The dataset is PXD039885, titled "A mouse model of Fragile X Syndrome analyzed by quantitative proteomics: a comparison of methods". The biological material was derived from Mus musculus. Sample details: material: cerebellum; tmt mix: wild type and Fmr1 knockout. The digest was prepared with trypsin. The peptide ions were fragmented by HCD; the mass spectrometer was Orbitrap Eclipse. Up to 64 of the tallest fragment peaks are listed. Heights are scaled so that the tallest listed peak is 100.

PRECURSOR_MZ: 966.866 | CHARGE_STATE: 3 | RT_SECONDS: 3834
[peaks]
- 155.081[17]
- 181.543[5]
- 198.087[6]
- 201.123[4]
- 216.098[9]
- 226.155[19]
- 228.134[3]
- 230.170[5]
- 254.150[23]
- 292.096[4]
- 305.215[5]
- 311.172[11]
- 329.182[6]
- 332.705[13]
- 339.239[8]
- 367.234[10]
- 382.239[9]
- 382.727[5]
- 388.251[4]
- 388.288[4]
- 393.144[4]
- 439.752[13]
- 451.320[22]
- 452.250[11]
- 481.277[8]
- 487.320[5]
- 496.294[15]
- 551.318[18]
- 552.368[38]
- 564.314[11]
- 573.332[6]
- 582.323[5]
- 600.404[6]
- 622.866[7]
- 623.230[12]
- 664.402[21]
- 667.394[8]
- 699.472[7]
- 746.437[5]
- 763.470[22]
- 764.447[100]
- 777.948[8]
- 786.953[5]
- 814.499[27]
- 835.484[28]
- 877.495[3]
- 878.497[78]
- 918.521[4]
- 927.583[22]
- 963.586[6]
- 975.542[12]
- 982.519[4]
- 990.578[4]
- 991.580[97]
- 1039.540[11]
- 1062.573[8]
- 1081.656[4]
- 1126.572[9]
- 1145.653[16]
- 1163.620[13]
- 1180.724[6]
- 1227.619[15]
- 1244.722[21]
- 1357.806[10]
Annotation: 451.320 [y1 +K(+304.21)]; 552.368 [y2 +T]; 667.394 [y3 +D]; 764.447 [y4 +P]; 382.727 [y4^2]; 835.484 [y5 +A]; 982.519 [y6 +M(+15.99)]; 1039.540 [y7 +G]; 1126.572 [y8 +S]; 1227.619 [y9 +T]; 452.250 [b1 +(+304.21)-M(+15.99)]; 551.318 [b2 +V]; 664.402 [b3 +L]; 763.470 [b4 +V]; 878.497 [b5 +D]; 991.580 [b6 +L]; 1145.653 [b8 +PG]; 1244.722 [b9 +V]; 1357.806 [b10 +I]; 746.437 [y4-H2O]; 918.521 [y6-CH4SO]; 975.542 [y7-CH4SO]; 1062.573 [y8-CH4SO]; 1163.620 [y9-CH4SO]; 487.320 [b2-CH4SO]; 600.404 [b3-CH4SO]; 699.472 [b4-CH4SO]; 814.499 [b5-CH4SO]; 927.583 [b6-CH4SO]; 1081.656 [b8-CH4SO]; 1180.724 [b9-CH4SO]; 963.586 [a6]; 155.081 [PG internal]; 198.087 [NT-H2O internal]; 201.123 [TV internal]; 216.098 [NT internal]; 228.134 [IN internal]; 254.150 [PGV internal]; 292.096 [SGM(+15.99) internal]; 311.172 [INT-H2O internal]; 329.182 [INT internal]; 367.234 [LPGV internal]; 393.144 [TSGM(+15.99) internal]; 481.277 [PGVIN internal]; 582.323 [PGVINT internal]; 305.215 [tag ion]
Candidate peptides:
  (+304.21)-M(+15.99)VLVDLPGVINTVTSGM(+15.99)APDTK(+304.21) | 99%
PTMs: a TMTpro tag on the N-terminus, oxidation on M1, oxidation on M17 and a TMTpro tag on K22
Molecular formula: C114[13C]14H218N26[15N]4O40S2
Theoretical neutral mass: 2897.5739 Da
Bond coverage: 18 of 21
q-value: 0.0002
Observed mass: 2897.576 Da
Order taken from the database: P7-G8, N11-V13